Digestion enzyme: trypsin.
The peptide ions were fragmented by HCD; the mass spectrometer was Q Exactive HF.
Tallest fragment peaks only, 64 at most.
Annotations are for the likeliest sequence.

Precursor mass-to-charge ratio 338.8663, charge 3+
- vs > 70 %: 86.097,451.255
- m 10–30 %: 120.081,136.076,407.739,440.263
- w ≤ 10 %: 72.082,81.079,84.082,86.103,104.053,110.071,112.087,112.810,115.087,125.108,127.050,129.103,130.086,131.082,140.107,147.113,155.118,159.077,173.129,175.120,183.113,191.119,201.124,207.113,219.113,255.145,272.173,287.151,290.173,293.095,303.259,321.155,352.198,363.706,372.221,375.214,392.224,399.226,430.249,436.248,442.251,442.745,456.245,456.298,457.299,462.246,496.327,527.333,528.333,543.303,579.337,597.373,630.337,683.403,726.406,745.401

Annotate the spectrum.
175.120 is y1 | 272.173 is y2 | 440.263 is y4 | 407.739 is y7^2+ | 451.255 is y8^2+ | 201.124 is b2 | 255.145 is y2-NH3 | 579.337 is y5-NH3 | 290.173 is y5-NH3^2+ | 399.226 is y7-NH3^2+ | 442.251 is y8-H2O^2+ | 442.745 is y8-NH3^2+ | 183.113 is b2-H2O | 173.129 is a2 | 131.082 is internal-SA-CO | 159.077 is internal-SA | 191.119 is internal-AF-CO | 219.113 is internal-AF | 375.214 is internal-AFR | 462.246 is internal-SAFR | 86.097 is Imm-L/I | 112.087 is Imm-R-NH3 | 120.081 is Imm-F

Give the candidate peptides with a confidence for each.
LSAFRPAPR
Certainty: high, 99%

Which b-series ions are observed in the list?
b2.